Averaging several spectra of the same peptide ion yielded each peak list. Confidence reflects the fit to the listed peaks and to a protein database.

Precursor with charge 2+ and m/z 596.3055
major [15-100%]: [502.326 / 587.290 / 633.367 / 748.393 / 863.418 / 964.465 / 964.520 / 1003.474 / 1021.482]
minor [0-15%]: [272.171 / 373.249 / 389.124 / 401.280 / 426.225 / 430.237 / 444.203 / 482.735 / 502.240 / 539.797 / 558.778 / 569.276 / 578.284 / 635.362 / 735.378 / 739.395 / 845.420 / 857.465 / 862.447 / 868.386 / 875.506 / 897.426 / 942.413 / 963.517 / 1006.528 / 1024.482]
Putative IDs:
1. GLGTDDMTLIR, confident
Share of listed intensity explained: 82%
Residues whose order the peaks leave open: G1-L2, L9-R11
Peak identities:
internal GTDD: 389.124
y3: 401.280
b5: 444.203
y8 2+: 482.735
y9-H2O 2+: 502.240
y4: 502.326
y10-H2O 2+: 558.778
p-H2O 2+: 587.290
y5: 633.367
y6: 748.393
y7: 863.418
y8: 964.465
y9-H2O: 1003.474
y9: 1021.482

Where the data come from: Taxon: Zea mays. Fragment ions were generated by CID.